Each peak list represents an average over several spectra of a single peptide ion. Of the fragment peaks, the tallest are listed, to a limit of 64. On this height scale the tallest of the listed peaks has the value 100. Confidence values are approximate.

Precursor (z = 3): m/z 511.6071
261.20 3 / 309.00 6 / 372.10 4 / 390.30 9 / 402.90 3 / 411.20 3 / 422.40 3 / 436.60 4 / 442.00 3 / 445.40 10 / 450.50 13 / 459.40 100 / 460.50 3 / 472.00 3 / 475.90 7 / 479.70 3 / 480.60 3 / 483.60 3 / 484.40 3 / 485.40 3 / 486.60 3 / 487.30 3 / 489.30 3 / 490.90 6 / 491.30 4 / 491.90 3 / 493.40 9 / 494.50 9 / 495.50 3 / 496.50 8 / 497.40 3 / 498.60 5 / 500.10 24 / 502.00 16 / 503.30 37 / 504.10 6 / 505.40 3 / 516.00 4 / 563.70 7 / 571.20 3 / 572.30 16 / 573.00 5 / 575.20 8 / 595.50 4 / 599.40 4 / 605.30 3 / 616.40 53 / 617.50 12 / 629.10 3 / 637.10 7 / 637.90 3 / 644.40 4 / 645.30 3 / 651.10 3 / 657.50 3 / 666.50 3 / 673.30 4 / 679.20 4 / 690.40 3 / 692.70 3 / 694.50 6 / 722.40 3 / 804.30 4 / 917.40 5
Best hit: SRPSFDNILLENK (firm, 99%)
PTMs: none | Protein: Meiotically up-regulated gene 87 protein (mug87, O94418) | Protein positions: 145-157 | Order taken from the database: S1-F5, N12-K13
Fragment ions:
459.40: b_8++
616.40: y_5
503.30: y_4
572.30: b_10++
450.50: b_8-H2O++
617.50: y_5 isotope
390.30: y_3
575.20: b_5
504.10: y_4 isotope
917.40: b_8
804.30: b_7
261.20: y_2
690.40: b_6

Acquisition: The sample under study is from Schizosaccharomyces pombe. The technique used to fragment the peptides was CID. Expect fragment mass errors of up to 0.5 m/z.